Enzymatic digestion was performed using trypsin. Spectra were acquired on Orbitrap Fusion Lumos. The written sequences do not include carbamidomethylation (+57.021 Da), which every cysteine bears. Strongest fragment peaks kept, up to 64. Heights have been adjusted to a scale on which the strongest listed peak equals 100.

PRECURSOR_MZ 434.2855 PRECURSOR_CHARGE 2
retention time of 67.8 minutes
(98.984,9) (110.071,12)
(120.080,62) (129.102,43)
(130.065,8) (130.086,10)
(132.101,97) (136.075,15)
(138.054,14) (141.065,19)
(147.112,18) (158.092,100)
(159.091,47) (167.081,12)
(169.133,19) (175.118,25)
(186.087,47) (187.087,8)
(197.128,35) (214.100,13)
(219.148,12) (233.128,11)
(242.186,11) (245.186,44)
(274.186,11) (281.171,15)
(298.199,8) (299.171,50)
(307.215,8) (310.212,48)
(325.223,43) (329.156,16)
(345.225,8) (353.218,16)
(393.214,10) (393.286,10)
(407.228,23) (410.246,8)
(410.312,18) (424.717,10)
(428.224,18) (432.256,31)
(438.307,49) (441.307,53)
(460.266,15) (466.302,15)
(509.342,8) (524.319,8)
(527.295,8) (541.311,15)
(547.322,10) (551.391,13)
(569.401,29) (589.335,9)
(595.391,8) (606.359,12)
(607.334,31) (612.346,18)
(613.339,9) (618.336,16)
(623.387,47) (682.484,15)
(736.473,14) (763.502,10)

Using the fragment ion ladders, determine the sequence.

Precursor (2+) at m/z 434.2855: neutral mass 866.556 Da.

The y ladder begins at 19.018 (water plus a proton) and is read from the C-terminus:
y1 132.101: +113.083 = L/I
y2 245.186: +113.085 = L/I
y4 441.307: +196.121 = tentatively P + V, order unknown
y5 569.401: +128.094 = K
y6 682.484: +113.083 = L/I
From the last y ion to the whole peptide (MH+): 185.08 = tentatively A + N, or G + Q, order unknown

b ions read from the N-terminal end; the starting point is a proton (1.007):
b2 186.087: +185.080 = tentatively A + N, or G + Q, order unknown
b3 299.171: +113.084 = L/I
b5 524.319: +225.148 = tentatively K + P, order unknown
b6 623.387: +99.068 = V
b7 736.473: +113.086 = L/I
From the final b ion to the whole peptide (MH+ minus water): 113.08 = L/I

Between the cleavages of b 524.319 and y 441.307, by the precursor mass: 97.05 = P

So far the sequence reads <gap 185.080>LKPVLL, with masses in place of the unread parts. Leu and Ile weigh the same, so both are written L.

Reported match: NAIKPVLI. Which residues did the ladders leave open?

Gap 185.080 -> NA (185.080)
Total: 866.559 Da calculated, 866.556 Da from the precursor.

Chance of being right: 0.99
Fragment ions: a2+ 158.092, y1+ 132.101, y4+ 441.307, b3+ 299.171, internal IKPV 438.307, internal PVL 310.212, b2+ 186.087, b6+ 623.387, y2+ 245.186, internal KPV 325.223, y5+ 569.401, y6+ 682.484, b7+ 736.473, b6-NH3+ 606.359, a6+ 595.391, b5+ 524.319